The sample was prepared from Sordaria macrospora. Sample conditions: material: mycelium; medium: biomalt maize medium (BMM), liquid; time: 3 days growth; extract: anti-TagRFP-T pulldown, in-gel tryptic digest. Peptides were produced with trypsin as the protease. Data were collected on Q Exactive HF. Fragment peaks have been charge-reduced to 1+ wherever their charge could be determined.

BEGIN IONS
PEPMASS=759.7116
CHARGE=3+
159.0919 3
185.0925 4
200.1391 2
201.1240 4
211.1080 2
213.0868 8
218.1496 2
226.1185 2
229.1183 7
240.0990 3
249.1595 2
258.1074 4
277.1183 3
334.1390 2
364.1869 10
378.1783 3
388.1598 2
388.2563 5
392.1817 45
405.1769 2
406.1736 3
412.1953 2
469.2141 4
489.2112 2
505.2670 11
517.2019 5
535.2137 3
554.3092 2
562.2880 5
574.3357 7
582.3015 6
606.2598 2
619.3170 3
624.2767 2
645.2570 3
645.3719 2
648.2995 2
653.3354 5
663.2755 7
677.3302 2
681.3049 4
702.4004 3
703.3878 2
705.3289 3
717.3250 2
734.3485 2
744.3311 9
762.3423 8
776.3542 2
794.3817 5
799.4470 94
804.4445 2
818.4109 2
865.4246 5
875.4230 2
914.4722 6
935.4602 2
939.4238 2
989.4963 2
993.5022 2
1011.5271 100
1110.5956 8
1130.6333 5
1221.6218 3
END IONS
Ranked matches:
  [Formyl]-TVYIGGSGFEQVPDPGAWGLAK, fairly confident, 90%
Molecular formula: C105H153N25O32
Monoisotopic mass: 2276.1113 Da
Intensity explained: 77%
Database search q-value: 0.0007
Protein: Dihydroxyacetone kinase (SMACR_02626, A0A8S9A4M4)
Position in protein: 589-610
Annotated peaks:
| m/z | ion |
|---|---|
| 159.0919 | immonium W |
| 185.0925 | int PD-28 |
| 200.1391 | y2-18 |
| 201.1240 | a2 |
| 211.1080 | b2-18 |
| 213.0868 | int PD |
| 218.1496 | y2 |
| 226.1185 | int PGA |
| 229.1183 | b2 |
| 240.0990 | int EQ-18 |
| 258.1074 | int EQ |
| 277.1183 | int FE |
| 334.1390 | int GFE |
| 364.1869 | a3 |
| 388.2563 | y4 |
| 392.1817 | b3 |
| 405.1769 | int FEQ |
| 412.1953 | int PGAW |
| 505.2670 | b4 |
| 562.2880 | b5 |
| 574.3357 | y5 |
| 582.3015 | int PGAWGL |
| 624.2767 | int PDPGAW |
| 645.3719 | y6 |
| 702.4004 | y7 |
| 799.4470 | y8 |
| 914.4722 | y9 |
| 1011.5271 | y10 |
| 1110.5956 | y11 |
| 1221.6218 | y12-17 |